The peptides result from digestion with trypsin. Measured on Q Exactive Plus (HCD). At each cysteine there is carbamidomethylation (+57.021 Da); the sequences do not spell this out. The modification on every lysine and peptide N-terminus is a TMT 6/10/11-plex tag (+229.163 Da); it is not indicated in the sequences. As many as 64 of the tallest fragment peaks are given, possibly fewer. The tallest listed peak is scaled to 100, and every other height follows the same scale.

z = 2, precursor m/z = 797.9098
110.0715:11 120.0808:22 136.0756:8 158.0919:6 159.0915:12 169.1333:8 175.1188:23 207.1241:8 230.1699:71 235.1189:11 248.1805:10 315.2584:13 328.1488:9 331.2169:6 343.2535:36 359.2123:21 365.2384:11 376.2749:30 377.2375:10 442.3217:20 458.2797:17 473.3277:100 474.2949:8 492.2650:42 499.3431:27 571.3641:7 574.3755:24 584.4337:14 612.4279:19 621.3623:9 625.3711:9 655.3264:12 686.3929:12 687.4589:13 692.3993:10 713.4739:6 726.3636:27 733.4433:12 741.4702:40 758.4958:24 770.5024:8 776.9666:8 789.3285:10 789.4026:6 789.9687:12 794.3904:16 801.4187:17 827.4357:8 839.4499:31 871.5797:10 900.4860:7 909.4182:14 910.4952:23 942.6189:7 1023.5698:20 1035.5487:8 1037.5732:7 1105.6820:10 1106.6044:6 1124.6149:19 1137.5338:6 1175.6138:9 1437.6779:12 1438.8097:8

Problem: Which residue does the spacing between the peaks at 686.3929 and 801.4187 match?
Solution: The two peaks differ by 115.0258; this matches aspartate (D), residue mass 115.0269.

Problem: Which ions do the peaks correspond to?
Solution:
| m/z | ion |
|---|---|
| 175.1188 | y1 +R |
| 794.3904 | y7 |
| 909.4182 | y8 +D |
| 1137.5338 | y10 +LD |
| 359.2123 | b1 +E |
| 458.2797 | b2 +V |
| 571.3641 | b3 +L |
| 686.3929 | b4 +D |
| 801.4187 | b5 +D |
| 900.4860 | b6 +V |
| 158.0919 | y1-NH3 |
| 331.2169 | a1 |
| 120.0808 | Imm-F |
| 230.1699 | intact tag |

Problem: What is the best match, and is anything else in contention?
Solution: EVLDDVFNMAGR, very strong, 99%

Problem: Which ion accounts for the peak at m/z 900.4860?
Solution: m/z 900.4860 = b6; the first 6 residues (EVLDDV), charge 1+.

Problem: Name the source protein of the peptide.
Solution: histidine kinase (E8L03_12605, A0ABX6NJ61), residues 81 to 92 (other genes whose proteins hold it: 1).

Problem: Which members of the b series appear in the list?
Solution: b1, b2, b3, b4, b5 and b6.

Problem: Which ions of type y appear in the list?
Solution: y1, y7, y8 and y10.